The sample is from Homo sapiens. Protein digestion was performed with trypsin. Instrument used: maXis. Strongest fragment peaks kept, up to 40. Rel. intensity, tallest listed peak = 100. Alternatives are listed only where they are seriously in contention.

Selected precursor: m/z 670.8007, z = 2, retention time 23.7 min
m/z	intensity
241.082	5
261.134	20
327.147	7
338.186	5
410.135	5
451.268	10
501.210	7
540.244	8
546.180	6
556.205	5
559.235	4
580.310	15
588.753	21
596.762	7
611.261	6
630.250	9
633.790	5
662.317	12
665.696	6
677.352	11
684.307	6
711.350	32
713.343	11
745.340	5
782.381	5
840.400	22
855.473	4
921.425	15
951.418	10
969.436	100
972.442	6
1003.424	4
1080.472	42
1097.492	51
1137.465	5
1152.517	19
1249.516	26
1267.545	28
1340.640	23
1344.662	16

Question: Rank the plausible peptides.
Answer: [+57.0215]-WQEEMELYR (prob. 0.90)

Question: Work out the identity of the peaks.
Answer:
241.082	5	none
261.134	20	none
327.147	7	none
338.186	5	y2
410.135	5	none
451.268	10	y3
501.210	7	b3
540.244	8	y8-H2O^2+
546.180	6	none
556.205	5	none
559.235	4	none
580.310	15	y4
588.753	21	none
596.762	7	none
611.261	6	none
630.250	9	b4
633.790	5	none
662.317	12	none
665.696	6	none
677.352	11	none
684.307	6	none
711.350	32	y5
713.343	11	none
745.340	5	none
782.381	5	none
840.400	22	y6
855.473	4	none
921.425	15	none
951.418	10	y7-H2O
969.436	100	y7
972.442	6	none
1003.424	4	b7
1080.472	42	y8-NH3
1097.492	51	y8
1137.465	5	none
1152.517	19	none
1249.516	26	none
1267.545	28	none
1340.640	23	none
1344.662	16	none

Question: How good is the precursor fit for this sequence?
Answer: theoretical_mz=670.8006; error=+0.1 ppm.

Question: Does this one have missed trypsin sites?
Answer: None.